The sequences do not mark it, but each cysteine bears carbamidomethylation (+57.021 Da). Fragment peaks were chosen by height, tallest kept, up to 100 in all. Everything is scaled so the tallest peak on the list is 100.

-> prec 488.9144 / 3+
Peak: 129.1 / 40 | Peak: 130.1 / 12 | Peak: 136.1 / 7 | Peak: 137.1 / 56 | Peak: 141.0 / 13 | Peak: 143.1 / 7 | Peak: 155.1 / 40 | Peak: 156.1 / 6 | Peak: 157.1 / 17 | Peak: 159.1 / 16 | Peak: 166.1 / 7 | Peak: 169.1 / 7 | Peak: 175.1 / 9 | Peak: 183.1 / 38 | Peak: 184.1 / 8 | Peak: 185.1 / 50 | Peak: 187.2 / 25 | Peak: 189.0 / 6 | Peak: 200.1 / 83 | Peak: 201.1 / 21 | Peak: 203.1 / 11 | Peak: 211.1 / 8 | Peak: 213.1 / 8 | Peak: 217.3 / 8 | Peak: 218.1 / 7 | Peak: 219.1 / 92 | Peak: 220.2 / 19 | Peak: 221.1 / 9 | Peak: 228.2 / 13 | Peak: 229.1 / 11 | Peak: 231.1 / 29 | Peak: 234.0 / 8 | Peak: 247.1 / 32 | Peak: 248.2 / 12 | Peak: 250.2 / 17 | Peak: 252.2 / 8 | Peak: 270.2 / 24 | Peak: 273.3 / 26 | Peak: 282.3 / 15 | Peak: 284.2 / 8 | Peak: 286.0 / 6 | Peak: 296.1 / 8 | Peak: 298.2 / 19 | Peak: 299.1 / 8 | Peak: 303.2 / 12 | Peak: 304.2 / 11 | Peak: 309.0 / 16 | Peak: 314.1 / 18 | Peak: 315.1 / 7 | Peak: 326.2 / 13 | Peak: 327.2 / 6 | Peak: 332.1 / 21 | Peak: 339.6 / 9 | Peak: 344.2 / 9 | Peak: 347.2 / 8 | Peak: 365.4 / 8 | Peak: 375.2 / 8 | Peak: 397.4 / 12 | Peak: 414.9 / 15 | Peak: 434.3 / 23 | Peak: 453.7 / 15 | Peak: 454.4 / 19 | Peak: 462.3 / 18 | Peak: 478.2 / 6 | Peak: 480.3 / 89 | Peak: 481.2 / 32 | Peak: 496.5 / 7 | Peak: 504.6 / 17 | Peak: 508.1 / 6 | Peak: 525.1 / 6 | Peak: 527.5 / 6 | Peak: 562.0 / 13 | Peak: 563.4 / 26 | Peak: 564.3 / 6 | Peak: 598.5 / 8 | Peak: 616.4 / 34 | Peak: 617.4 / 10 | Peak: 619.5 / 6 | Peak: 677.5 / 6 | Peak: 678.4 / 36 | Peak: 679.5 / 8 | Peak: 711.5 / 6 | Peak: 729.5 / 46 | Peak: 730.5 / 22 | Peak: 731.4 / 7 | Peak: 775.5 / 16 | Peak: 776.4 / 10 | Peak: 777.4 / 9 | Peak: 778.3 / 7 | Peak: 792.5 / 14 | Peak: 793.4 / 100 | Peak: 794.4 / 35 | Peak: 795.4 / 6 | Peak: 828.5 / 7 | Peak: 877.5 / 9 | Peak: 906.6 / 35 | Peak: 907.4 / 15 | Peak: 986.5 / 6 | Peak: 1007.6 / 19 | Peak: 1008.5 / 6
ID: NLDDTIDDEK[Label:13C(6)15N(2)]LR[Label:13C(6)15N(4)]
Chance of being right: 99%
Modified residues: a heavy SILAC label on K10 and a heavy SILAC label on R12
Error: -0.6 ppm
Explained intensity: 32%
Precursor neutral mass: 1463.721 Da
Order not shown by the fragments: N1-L2
Ions assigned: 185.1 = y1 | 200.1 = a2 | 211.1 = b2-NH3 | 228.2 = b2 | 282.3 = y4(2+) | 298.2 = y2 | 326.2 = b3-NH3 | 397.4 = y6(2+) | 434.3 = y3 | 453.7 = y7(2+) | 504.6 = y8(2+) | 562.0 = y9(2+) | 563.4 = y4 | 564.3 = y4 isotope | 619.5 = y10(2+) | 678.4 = y5 | 679.5 = y5 isotope | 793.4 = y6 | 794.4 = y6 isotope | 906.6 = y7 | 907.4 = y7 isotope | 1007.6 = y8 | 1008.5 = y8 isotope

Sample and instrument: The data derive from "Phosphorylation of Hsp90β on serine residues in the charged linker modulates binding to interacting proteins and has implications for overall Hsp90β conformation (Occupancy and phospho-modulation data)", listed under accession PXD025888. Taxon: Homo sapiens. MS used: Orbitrap Fusion. Fragment m/z values are accurate only to about 0.5.